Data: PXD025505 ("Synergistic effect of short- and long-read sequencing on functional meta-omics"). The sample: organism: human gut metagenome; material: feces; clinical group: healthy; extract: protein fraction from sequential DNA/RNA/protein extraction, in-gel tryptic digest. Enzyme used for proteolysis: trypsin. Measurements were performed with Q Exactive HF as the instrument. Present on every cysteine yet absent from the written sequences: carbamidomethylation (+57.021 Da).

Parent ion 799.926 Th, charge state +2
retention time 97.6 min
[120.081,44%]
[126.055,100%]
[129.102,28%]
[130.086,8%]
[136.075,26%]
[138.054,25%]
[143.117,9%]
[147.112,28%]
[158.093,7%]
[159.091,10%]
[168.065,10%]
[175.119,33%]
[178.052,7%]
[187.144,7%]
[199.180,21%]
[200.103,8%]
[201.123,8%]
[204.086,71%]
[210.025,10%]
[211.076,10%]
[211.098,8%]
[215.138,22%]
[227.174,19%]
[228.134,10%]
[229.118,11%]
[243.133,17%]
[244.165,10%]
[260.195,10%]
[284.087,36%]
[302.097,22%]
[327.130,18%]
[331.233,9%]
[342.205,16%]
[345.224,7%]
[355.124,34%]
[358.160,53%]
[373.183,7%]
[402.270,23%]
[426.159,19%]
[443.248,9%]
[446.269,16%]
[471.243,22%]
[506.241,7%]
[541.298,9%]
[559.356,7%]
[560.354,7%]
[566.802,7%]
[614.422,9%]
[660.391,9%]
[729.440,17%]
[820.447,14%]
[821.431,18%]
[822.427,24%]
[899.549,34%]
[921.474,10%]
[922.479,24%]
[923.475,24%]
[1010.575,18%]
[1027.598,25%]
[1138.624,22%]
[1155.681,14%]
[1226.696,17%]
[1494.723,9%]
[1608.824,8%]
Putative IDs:
1. EGDAAQQVADLVAALK	0.99
Modifications: none; Matched intensity: 31%; Bond coverage: 11 of 15; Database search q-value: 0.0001; Precursor neutral mass: 1597.837 Da; Stretches of unproven order: E1-D3, V8-A9, L11-V12
Fragment ions:
- b3-H2O, 284.087
- y9, 899.549
- b4-H2O, 355.124
- y1, 147.112
- y1-H2O, 129.102
- y10, 1027.598
- y4, 402.270
- b3, 302.097
- y11-NH3, 1138.624
- b5-H2O, 426.159
- y10-NH3, 1010.575
- y7, 729.440
- y12, 1226.696
- y11, 1155.681
- y2, 260.195
- y6, 614.422
- y3, 331.233
- y1-NH3, 130.086